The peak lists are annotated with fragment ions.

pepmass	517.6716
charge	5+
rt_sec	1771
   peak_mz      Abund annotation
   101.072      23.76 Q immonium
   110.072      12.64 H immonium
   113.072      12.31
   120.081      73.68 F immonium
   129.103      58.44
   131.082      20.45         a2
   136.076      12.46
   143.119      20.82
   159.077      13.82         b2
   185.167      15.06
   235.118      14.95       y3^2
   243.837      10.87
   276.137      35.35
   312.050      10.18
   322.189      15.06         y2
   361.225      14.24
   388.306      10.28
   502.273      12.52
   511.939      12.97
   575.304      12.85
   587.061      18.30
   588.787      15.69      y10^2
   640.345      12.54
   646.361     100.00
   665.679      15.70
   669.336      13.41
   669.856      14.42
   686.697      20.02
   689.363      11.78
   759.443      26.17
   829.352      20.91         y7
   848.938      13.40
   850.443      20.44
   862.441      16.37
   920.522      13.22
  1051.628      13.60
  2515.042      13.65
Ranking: {"GTQAAVLVDRFHIPHISTGDM(+15.99)FR": "uncertain"}

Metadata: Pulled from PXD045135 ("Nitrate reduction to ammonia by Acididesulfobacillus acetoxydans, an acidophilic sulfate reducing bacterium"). This one is from Acididesulfobacillus acetoxydans. Conditions of this sample: strain: DSM 29876; material: cells; medium: anoxic basal medium with glycerol and yeast extract; time: mid-exponential phase; treatment: sulfate as electron acceptor (20 mM sulfate). Cleaved with trypsin. For these measurements the instrument was Orbitrap Exploris 480 and fragmentation was done by HCD.